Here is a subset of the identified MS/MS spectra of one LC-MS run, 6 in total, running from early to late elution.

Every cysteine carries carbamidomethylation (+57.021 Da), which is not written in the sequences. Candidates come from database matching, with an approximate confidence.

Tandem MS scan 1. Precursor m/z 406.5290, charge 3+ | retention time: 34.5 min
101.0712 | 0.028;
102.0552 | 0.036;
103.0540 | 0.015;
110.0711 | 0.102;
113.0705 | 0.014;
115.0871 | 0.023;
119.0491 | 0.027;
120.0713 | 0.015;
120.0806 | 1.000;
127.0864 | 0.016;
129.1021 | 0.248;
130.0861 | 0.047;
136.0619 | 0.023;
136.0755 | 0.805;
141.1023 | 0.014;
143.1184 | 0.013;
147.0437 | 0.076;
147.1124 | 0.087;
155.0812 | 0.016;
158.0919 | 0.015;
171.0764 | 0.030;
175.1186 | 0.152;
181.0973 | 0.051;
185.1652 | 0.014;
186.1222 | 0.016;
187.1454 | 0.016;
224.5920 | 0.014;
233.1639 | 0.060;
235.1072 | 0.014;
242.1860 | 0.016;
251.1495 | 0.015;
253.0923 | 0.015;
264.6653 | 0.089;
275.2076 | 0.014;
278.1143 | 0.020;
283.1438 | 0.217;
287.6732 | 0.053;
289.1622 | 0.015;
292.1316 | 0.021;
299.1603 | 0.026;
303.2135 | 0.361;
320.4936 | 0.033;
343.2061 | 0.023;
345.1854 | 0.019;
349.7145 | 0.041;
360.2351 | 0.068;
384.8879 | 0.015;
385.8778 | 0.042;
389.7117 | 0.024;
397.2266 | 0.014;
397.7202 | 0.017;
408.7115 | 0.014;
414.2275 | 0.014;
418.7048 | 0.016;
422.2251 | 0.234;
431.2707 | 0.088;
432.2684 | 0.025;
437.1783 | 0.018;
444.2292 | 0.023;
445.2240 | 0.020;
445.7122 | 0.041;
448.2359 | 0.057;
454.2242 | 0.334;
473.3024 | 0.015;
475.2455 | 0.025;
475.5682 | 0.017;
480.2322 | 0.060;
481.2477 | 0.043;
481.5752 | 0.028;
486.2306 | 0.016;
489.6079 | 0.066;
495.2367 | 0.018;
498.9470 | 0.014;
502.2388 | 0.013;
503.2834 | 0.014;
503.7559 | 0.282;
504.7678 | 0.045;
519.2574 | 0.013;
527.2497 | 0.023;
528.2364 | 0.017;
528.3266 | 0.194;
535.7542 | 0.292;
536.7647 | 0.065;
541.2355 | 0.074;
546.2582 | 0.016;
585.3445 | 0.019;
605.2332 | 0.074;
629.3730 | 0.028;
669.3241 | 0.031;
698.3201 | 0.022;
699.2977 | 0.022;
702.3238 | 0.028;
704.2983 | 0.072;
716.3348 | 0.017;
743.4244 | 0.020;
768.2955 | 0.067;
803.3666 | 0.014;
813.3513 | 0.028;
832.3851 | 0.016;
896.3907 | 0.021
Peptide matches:
1. FYAM(+15.99)DRDKR [very strong, 99%]
Bonds covered: 7 of 8; Source protein: 2,3-bisphosphoglycerate-independent phosphoglycerate mutase (gpmI, A0A6N2X3N5); Protein positions: 184-192
Marked peaks:
120.0806	immonium F
136.0755	immonium Y
303.2135	y(2)
454.2242	y(7)^2+
535.7542	y(8)^2+
503.7559	y(8)-64^2+
422.2251	y(7)-64^2+
283.1438	a(2)
175.1186	y(1)
287.6732	y(4)^2+
445.7122	y(7)-17^2+
345.1854	y(5)^2+
418.7048	y(6)^2+
158.0919	y(1)-17
235.1072	int. YA

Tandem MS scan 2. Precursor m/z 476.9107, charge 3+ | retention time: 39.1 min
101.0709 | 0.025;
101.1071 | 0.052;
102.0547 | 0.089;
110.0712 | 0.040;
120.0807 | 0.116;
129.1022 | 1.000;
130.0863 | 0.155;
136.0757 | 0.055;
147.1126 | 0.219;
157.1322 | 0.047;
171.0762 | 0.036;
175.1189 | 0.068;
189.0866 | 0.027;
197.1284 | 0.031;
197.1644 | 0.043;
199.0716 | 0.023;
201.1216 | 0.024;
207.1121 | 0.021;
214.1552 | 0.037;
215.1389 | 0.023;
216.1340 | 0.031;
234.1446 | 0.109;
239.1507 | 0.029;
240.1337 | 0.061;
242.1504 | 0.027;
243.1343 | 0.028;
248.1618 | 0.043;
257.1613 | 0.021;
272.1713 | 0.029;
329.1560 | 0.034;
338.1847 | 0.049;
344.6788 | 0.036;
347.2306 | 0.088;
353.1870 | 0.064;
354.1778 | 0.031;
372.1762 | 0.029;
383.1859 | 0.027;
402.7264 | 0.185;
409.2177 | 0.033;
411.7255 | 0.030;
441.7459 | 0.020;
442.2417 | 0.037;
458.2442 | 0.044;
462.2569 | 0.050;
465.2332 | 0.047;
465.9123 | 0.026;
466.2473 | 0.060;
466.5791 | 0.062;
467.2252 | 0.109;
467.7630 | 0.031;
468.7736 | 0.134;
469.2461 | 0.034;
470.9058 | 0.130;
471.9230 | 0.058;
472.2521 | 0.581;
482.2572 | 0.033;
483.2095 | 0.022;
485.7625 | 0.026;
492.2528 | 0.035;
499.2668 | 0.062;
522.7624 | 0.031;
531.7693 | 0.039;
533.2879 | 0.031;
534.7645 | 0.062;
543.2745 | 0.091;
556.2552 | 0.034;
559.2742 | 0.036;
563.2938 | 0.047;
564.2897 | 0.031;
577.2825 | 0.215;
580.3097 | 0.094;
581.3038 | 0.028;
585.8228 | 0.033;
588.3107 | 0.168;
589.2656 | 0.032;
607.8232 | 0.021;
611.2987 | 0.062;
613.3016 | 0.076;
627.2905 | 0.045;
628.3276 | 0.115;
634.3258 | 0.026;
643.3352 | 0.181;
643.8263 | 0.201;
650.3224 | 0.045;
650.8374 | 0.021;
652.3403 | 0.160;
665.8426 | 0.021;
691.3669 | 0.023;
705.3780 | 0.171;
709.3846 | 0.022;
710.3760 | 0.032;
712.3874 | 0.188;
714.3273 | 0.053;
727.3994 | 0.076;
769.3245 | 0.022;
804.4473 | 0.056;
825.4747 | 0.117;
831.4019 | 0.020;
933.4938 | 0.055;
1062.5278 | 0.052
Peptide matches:
1. ESFKDNKIEYR [very strong, 99%]
Bonds covered: 7 of 10
Marked peaks:
402.7264	y(6)-18^2+
470.9058	precursor-18^3+
120.0807	immonium F
467.2252	y(3)
580.3097	y(4)
102.0547	a(1)
175.1189	y(1)
804.4473	y(6)-18
136.0757	immonium Y
101.1071	immonium K
338.1847	y(2)
492.2528	b(4)
469.2461	y(7)^2+
589.2656	b(5)-18
533.2879	y(8)^2+
411.7255	y(6)^2+
189.0866	a(2)
199.0716	b(2)-18
691.3669	y(5)-17
831.4019	b(7)-18
Likely co-fragmented peptide: RGDIGNTSAM(+15.99)YAR (3+), giving b(3) 329.1560, y(3) 409.2177, b(4) 442.2417, b(5) 499.2668, y(4) 556.2552, b(6) 613.3016, y(5) 627.2905, y(6) 714.3273

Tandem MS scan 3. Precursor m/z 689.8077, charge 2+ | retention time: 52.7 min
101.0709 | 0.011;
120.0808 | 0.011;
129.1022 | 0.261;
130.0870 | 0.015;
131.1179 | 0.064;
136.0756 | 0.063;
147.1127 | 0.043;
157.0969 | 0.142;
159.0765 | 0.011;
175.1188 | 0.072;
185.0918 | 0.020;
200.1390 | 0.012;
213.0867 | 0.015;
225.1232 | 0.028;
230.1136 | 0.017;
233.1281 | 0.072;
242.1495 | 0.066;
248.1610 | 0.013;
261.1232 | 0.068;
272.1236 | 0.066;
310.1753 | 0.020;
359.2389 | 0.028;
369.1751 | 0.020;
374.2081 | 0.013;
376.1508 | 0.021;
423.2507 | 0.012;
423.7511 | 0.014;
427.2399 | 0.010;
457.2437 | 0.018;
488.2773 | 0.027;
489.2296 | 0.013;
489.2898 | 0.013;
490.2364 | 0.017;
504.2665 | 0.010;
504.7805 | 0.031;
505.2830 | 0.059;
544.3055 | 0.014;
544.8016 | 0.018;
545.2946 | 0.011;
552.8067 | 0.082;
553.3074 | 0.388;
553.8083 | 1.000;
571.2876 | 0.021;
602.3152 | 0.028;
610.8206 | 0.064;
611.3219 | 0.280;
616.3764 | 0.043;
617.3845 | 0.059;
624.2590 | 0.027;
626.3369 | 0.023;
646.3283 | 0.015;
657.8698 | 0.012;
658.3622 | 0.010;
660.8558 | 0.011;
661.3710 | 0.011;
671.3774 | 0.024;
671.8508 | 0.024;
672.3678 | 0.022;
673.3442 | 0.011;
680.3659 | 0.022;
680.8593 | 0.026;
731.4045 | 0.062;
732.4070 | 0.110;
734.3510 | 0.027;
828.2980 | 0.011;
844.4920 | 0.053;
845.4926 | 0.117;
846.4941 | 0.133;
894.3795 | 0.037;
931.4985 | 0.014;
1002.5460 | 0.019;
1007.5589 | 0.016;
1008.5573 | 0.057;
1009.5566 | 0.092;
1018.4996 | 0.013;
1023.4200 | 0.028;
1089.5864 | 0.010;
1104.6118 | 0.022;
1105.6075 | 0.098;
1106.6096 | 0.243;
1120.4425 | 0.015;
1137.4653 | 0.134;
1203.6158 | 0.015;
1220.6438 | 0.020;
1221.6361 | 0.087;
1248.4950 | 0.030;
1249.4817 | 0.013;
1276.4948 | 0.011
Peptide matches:
1. IQNECYNFYK [strong, 90%]
Bonds covered: 8 of 9
Marked peaks:
129.1022	y(1)-18
1137.4653	y(8)
242.1495	b(2)
136.0756	immonium Y
147.1127	y(1)
894.3795	y(6)
1248.4950	y(9)-17
1023.4200	y(7)
225.1232	b(2)-17
624.2590	y(9)-18^2+
734.3510	y(5)
571.2876	y(4)
310.1753	y(2)
457.2437	y(3)
130.0870	y(1)-17
1120.4425	y(8)-17
120.0808	immonium F
101.0709	immonium Q
Likely co-fragmented peptide: GVDPYLDKEALR (2+), giving b(2) 157.0969, y(1) 175.1188, b(3) 272.1236, y(3) 359.2389, b(4) 369.1751, y(5) 616.3764, y(6) 731.4045, y(7) 844.4920

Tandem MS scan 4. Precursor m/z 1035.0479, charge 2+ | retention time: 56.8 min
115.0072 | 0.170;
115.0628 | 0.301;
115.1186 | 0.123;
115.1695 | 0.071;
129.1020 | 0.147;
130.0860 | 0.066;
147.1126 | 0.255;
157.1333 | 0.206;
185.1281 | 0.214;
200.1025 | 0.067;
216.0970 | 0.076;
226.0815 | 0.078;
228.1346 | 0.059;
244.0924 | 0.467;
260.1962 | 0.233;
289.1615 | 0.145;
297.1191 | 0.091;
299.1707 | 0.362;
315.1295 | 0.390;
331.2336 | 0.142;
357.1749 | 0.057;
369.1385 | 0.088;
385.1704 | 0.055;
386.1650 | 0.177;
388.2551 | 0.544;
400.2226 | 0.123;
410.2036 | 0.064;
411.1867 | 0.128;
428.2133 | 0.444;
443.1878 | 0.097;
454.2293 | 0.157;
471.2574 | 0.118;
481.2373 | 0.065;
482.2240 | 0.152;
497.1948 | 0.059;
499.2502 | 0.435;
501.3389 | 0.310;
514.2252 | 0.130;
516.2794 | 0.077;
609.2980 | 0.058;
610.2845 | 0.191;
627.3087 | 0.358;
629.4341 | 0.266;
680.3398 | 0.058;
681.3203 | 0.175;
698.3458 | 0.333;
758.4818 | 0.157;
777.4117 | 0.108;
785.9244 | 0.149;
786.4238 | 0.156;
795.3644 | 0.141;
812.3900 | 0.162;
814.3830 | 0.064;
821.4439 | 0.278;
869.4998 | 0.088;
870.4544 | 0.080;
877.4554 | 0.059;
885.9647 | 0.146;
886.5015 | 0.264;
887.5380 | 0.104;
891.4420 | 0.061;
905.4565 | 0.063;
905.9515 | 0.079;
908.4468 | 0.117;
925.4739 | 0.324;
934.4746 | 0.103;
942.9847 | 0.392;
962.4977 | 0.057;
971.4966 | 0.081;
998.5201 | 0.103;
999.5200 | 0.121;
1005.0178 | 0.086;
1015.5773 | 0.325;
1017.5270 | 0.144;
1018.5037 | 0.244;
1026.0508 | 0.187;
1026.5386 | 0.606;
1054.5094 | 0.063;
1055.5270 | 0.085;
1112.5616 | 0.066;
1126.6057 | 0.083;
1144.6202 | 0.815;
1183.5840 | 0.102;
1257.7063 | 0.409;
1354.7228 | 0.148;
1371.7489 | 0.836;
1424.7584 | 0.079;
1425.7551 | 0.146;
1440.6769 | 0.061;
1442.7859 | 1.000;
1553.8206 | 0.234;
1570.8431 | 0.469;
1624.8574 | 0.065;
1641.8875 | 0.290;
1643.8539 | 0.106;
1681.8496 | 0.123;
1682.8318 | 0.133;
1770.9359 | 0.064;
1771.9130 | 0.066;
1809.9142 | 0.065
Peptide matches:
1. ALNEAQANIEEQEKLGAIK [very strong, 99%]
Bonds covered: 17 of 18
Marked peaks:
1442.7859	y(13)
1371.7489	y(12)
1144.6202	y(10)
1026.5386	precursor-17^2+
388.2551	y(4)
1570.8431	y(14)
244.0924	int. NE
428.2133	b(4)
499.2502	b(5)
1257.7063	y(11)
942.9847	y(17)^2+
315.1295	int. NEA
299.1707	b(3)
627.3087	b(6)
698.3458	b(7)
1015.5773	y(9)
925.4739	b(9)
501.3389	y(5)
1641.8875	y(15)
821.4439	y(15)^2+
629.4341	y(6)
147.1126	y(1)
1553.8206	y(14)-17
260.1962	y(2)
185.1281	b(2)
157.1333	a(2)
610.2845	b(6)-17
1026.0508	precursor-18^2+
681.3203	b(7)-17
812.3900	b(8)
758.4818	y(7)
786.4238	y(14)^2+ iso1
482.2240	b(5)-17
785.9244	y(14)^2+
1354.7228	y(12)-17
129.1020	y(1)-18
885.9647	y(16)^2+
1425.7551	y(13)-17
331.2336	y(3)
795.3644	b(8)-17
411.1867	b(4)-17
1681.8496	b(15)
999.5200	y(18)^2+
471.2574	a(5)
908.4468	b(9)-17
777.4117	y(14)-17^2+
934.4746	y(17)-17^2+
443.1878	int. NEAQ
297.1191	int. NEA-18
1126.6057	y(10)-18
905.9515	b(17)^2+ iso1
226.0815	int. NE-18
216.0970	int. NE-28
200.1025	int. AQ
130.0860	y(1)-17
481.2373	b(5)-18
1624.8574	y(15)-17
1770.9359	y(16)
410.2036	b(4)-18
905.4565	b(17)^2+
1054.5094	b(10)
877.4554	y(16)-17^2+
228.1346	int. LN
609.2980	b(6)-18
680.3398	b(7)-18
357.1749	int. LNE

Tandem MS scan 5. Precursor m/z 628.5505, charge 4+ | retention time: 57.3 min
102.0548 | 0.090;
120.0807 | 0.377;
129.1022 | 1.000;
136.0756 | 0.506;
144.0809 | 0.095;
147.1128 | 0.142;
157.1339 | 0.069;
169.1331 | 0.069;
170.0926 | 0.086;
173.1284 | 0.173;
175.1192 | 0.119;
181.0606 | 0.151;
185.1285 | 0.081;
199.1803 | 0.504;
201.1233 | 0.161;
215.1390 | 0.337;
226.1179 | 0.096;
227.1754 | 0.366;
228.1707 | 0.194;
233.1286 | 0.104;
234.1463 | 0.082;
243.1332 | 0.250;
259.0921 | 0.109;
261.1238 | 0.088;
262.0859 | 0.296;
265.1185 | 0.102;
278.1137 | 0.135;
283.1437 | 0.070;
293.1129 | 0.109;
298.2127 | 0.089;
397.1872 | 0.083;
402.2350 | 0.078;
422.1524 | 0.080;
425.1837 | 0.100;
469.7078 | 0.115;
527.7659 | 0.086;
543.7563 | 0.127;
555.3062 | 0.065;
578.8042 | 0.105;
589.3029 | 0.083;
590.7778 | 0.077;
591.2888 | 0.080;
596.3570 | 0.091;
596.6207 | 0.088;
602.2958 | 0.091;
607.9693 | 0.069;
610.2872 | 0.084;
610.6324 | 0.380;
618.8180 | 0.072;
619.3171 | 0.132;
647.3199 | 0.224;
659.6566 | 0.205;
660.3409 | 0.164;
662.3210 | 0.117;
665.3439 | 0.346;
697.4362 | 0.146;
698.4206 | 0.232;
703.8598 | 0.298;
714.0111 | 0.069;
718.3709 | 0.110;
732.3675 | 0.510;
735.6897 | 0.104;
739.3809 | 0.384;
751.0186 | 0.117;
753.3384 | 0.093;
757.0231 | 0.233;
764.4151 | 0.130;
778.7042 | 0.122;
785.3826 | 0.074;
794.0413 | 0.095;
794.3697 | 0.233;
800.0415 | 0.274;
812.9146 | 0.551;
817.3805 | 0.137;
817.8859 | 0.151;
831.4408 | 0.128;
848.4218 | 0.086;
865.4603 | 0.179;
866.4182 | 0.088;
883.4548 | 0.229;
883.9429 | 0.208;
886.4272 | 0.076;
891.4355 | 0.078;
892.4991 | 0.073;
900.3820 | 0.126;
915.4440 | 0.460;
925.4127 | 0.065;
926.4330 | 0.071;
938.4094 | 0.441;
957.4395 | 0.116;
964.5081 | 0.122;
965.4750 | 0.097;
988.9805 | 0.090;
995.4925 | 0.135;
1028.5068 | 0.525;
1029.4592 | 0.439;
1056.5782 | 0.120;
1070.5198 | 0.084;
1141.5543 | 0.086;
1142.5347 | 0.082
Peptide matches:
1. IEEYFPVKDENTDRDPM(+15.99)LQR [strong, 90%]
Bonds covered: 9 of 19; Source protein: Phosphoribosylformylglycinamidine synthase (purL, A0AAQ0RRG0); Protein positions: 78-97
Marked peaks:
1028.5068	y(8)-18
136.0756	immonium Y
915.4440	y(15)^2+
610.6324	y(15)^3+
120.0807	immonium F
215.1390	a(2)
800.0415	y(19)^3+
243.1332	b(2)
757.0231	y(18)^3+
659.6566	y(16)^3+
817.8859	y(13)^2+ iso1
817.3805	y(13)^2+
175.1192	y(1)
753.3384	y(12)^2+
596.3570	y(5)-64
102.0548	immonium E
988.9805	y(16)^2+
1070.5198	y(17)^2+
785.3826	y(13)-64^2+
926.4330	b(15)^2+
714.0111	y(17)^3+
Likely co-fragmented peptide: GGYFVPYNNPK (2+), giving y(1) 147.1128, b(3) 278.1137, b(4) 425.1837, y(6) 732.3675, y(7) 831.4408

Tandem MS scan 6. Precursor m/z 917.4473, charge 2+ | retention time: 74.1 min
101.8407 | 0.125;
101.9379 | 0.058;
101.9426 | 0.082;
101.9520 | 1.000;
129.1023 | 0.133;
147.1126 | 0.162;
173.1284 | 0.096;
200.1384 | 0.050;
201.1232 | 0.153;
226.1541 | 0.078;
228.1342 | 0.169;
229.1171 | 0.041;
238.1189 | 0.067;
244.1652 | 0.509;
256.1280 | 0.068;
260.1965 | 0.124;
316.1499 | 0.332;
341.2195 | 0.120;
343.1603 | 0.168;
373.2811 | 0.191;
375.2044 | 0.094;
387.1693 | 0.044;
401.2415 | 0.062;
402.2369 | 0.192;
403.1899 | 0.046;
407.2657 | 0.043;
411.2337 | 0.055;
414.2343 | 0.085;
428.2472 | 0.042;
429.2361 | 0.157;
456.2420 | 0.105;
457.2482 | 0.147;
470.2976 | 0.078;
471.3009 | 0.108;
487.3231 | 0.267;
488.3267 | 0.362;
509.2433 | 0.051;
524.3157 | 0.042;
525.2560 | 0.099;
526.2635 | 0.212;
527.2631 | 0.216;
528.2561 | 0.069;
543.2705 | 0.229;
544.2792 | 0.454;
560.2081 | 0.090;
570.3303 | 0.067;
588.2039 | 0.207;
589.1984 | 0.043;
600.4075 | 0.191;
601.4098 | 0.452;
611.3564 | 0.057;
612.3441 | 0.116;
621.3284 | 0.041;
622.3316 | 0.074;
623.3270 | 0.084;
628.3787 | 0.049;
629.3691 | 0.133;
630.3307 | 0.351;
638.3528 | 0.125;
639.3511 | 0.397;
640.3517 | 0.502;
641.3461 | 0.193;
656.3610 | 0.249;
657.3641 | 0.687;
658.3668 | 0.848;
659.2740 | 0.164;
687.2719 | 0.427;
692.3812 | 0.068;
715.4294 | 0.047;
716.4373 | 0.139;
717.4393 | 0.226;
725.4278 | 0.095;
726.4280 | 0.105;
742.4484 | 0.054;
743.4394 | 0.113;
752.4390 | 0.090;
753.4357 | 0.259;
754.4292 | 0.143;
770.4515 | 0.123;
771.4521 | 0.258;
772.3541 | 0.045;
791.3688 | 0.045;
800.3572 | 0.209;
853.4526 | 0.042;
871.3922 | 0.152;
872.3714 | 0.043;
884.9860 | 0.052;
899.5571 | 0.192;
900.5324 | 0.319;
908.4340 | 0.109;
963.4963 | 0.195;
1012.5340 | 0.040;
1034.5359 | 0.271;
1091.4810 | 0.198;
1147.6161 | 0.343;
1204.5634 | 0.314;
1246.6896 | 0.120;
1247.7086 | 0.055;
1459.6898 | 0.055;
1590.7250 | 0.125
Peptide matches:
1. YGDDHVIAGYIPSAMPK [very strong, 99%]
Bonds covered: 10 of 16
Marked peaks:
244.1652	y(2)
687.2719	b(6)
630.3307	y(6)
1147.6161	y(11)
1204.5634	b(11)
1034.5359	y(10)
800.3572	b(7)
588.2039	b(5)
1091.4810	b(10)
963.4963	y(9)
659.2740	a(6)
147.1126	y(1)
871.3922	b(8)
129.1023	y(1)-18
1590.7250	b(15)
1246.6896	y(12)
341.2195	int. VIAG
908.4340	precursor-18^2+
375.2044	y(3)
560.2081	a(5)
226.1541	y(2)-18
256.1280	int. PSA
692.3812	y(13)^2+
238.1189	int. PSA-18
1459.6898	b(14)
387.1693	int. PSAM

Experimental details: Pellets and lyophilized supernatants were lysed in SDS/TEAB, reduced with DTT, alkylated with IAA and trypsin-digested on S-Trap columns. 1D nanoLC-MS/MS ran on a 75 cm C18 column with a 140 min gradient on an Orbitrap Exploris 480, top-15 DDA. The protease here was trypsin. Run on Orbitrap Exploris 480, fragmented with HCD.